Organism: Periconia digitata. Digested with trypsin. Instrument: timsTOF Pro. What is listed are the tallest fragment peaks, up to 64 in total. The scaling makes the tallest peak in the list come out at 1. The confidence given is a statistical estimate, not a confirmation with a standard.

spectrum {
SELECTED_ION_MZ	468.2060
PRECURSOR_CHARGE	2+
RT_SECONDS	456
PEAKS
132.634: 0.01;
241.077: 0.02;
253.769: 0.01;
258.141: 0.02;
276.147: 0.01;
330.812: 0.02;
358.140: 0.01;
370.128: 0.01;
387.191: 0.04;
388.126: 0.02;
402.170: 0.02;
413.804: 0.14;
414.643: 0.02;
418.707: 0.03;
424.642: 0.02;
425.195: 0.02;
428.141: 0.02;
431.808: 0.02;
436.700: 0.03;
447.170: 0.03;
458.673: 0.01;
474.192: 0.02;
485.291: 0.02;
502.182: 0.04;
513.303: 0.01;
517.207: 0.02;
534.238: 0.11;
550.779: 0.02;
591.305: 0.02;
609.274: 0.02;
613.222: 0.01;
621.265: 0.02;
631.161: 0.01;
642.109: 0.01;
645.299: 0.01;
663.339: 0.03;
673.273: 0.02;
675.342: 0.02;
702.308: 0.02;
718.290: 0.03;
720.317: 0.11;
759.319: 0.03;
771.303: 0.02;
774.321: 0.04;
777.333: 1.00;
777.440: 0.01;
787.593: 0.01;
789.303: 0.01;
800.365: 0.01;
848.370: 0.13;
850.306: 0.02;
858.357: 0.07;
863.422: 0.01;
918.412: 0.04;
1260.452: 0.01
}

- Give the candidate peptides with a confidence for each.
  #1 SAGWEEEK (firm)

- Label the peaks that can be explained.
  - y4, 534.238
- y5, 720.317
- y6, 777.333
- y7, 848.370
- b4, 402.170
- b7, 789.303
- y2-H2O, 258.141
- y3-H2O, 387.191
- y4-NH3, 517.207
- y5-H2O, 702.308
- y6-H2O, 759.319
- b7-H2O, 771.303

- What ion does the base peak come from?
  The identity of the m/z 777.333 peak is y6: the last 6 residues (GWEEEK), charge 1+.

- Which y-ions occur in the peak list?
  y4, y5, y6 and y7.